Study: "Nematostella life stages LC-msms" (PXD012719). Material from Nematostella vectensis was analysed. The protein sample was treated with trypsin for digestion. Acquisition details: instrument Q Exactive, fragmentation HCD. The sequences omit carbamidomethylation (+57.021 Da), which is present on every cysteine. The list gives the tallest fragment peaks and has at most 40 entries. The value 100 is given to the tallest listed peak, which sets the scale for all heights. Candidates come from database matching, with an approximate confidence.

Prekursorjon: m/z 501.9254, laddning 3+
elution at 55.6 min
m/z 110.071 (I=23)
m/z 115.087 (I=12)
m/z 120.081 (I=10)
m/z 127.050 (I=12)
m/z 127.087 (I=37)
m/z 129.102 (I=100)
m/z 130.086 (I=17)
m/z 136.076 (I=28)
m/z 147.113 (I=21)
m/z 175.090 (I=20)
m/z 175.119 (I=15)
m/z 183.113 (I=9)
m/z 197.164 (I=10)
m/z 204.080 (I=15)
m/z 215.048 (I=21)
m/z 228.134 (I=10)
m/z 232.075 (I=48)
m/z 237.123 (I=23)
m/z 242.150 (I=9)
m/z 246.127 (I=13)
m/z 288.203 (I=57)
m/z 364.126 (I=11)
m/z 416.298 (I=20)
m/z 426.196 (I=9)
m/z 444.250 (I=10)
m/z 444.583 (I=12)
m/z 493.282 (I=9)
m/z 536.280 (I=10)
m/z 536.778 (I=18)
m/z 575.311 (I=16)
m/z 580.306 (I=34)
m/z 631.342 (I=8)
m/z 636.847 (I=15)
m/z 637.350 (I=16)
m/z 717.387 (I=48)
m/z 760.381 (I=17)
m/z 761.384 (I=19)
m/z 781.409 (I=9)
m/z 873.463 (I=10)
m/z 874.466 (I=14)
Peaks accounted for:
- y1-H2O, 129.102
- y1-NH3, 130.086
- y1, 147.113
- a2, 204.080
- int. IGG, 228.134
- b2, 232.075
- y3, 416.298
- y11(2+), 580.306
- y12(2+), 636.847
- y12(2+) M+1, 637.350
- y6, 717.387
Sequence: ACIGGTNIGEDIRK
Assignment confidence: 90%
Competing matches: none
Formula: C61H106N20O22S
Mass error: +2.2 ppm
Explained intensity: 42%
Cleavages seen: 5 of 13
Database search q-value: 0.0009
Protein: RNA helicase (NEMVEDRAFT_v1g236387, A7RIU5)
Protein positions: 135-148
Measured neutral mass: 1502.754 Da
Order not shown by the fragments: A1-C2, G4-I8, G9-D11, I12-R13